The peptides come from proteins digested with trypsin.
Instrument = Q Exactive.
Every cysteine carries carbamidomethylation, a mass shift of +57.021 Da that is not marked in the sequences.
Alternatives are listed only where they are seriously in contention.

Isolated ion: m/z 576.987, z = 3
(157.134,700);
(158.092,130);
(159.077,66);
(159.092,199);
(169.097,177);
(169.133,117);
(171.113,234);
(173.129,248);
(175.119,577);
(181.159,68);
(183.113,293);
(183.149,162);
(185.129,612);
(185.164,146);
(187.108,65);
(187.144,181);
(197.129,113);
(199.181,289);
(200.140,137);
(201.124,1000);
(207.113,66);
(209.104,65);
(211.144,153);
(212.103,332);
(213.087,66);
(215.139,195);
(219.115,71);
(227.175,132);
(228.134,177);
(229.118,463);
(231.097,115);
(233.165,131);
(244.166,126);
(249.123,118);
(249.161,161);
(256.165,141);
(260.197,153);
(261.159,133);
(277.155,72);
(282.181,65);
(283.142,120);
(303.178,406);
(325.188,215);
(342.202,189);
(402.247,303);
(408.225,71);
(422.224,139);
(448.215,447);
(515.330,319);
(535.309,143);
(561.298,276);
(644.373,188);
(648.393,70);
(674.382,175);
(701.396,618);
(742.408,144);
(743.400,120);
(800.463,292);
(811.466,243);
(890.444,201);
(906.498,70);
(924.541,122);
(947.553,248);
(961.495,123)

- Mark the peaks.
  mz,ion
175.12,y1 +R
303.18,y3 +GA
402.25,y4 +V
515.33,y5 +L
644.37,y6 +E
701.40,y7 +G
800.46,y8 +V
185.13,b2 +AI
256.17,b3 +A
158.09,y1-NH3
157.13,a2
228.13,int. VGA
282.18,int. IAP
283.14,int. APN
325.19,int. PNL
342.20,int. ELV

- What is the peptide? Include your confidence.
  AIAPNLTTM(ox)VGELVGAR
Conf.: 0.99